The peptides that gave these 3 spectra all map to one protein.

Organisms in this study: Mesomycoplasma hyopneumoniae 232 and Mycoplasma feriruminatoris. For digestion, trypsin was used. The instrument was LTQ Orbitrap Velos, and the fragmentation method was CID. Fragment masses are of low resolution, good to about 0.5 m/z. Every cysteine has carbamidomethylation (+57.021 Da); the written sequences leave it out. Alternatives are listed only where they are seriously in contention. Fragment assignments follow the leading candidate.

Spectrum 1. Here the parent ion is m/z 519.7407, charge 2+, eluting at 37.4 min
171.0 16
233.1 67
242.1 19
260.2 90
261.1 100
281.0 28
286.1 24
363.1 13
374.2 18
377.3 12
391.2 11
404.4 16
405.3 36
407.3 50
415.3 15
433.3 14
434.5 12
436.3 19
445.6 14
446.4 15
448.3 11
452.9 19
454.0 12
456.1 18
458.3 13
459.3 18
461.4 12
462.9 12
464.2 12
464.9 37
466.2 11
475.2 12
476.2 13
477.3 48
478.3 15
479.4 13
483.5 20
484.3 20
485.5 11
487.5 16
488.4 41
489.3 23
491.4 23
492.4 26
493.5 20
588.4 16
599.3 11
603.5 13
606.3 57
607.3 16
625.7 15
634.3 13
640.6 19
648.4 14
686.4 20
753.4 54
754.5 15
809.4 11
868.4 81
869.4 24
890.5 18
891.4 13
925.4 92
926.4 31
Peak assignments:
- 363.1: y3 +SEK
- 477.3: y4 +N
- 606.3: y5 +E
- 753.4: y6 +F
- 377.3: y6^2
- 868.4: y7 +D
- 925.4: y8 +G
- 171.0: b2 +LG
- 286.1: b3 +D
- 433.3: b4 +F
- 459.3: y4-H2O
- 415.3: b4-H2O
- 478.3: y4 isotope
- 607.3: y5 isotope
- 754.5: y6 isotope
- 869.4: y7 isotope
- 926.4: y8 isotope
Peptide candidates: {"LGDFENSEK": 0.99}

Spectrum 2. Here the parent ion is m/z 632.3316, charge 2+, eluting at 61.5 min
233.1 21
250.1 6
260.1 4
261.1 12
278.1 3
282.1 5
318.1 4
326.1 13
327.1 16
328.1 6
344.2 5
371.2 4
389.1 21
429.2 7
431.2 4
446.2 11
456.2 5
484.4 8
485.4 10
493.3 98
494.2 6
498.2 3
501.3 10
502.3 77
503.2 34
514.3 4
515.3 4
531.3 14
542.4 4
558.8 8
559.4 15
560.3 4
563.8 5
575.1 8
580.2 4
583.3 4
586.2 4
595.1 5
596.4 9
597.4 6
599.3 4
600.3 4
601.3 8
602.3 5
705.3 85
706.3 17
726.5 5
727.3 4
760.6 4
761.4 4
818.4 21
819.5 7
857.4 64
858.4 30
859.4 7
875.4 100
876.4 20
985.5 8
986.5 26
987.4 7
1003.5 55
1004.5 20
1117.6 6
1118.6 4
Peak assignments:
- 260.1: y2 +LK
- 503.2: y4 +NE
- 705.3: y6 +SD
- 818.4: y7 +L
- 875.4: y8 +G
- 1003.5: y9 +Q
- 502.3: y9^2
- 558.8: y10^2 +I
- 261.1: b2 +FI
- 446.2: b4 +QG
- 761.4: b7 +LSD
- 1117.6: b10 +NEL
- 601.3: y5-NH3
- 985.5: y9-H2O
- 493.3: y9-H2O^2
- 542.4: b5-NH3
- 857.4: b8-H2O
- 233.1: a2
- 531.3: a5
- 389.1: b3 or y3
- 986.5: y9-NH3 or b9-H2O
- 706.3: y6 isotope
- 819.5: y7 isotope
- 858.4: b8-H2O isotope
- 876.4: y8 isotope
- 1118.6: b10 isotope
Peptide candidates: {"FIQGLSDNELK": 0.99}

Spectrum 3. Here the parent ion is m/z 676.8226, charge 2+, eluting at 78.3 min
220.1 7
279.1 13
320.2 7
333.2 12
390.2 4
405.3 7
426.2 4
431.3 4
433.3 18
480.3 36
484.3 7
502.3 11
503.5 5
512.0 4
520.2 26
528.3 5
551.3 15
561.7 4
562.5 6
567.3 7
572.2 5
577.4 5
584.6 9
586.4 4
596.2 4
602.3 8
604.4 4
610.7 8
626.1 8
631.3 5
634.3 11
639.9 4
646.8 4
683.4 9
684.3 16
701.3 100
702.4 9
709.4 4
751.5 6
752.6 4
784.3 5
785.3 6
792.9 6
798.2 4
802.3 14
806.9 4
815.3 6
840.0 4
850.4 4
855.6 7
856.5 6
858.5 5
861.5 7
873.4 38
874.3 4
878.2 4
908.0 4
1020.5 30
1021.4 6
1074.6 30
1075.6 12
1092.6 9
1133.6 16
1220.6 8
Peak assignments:
- 220.1: y2 +SN
- 333.2: y3 +L
- 480.3: y4 +F
- 551.3: y5 +A
- 751.5: y7 +VT
- 602.3: b5
- 701.3: b6 +V
- 802.3: b7 +T
- 873.4: b8 +A
- 1020.5: b9 +F
- 1133.6: b10 +L
- 1220.6: b11 +S
- 634.3: y6-H2O
- 683.4: b6-H2O
- 684.3: b6-NH3
- 784.3: b7-H2O
- 785.3: b7-NH3
- 702.4: b6 isotope
- 874.3: b8 isotope
- 1021.4: b9 isotope
Peptide candidates: {"TEEQNVTAFLSN": 0.99}

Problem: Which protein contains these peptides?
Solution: Membrane protein P80 (mhp363, Q600U1, Mesomycoplasma hyopneumoniae).

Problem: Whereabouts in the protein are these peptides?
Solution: TEEQNVTAFLSN (279-290), LGDFENSEK (436-444), FIQGLSDNELK (493-503).

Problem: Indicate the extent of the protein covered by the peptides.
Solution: Of 701 residues, they cover 32 (5%).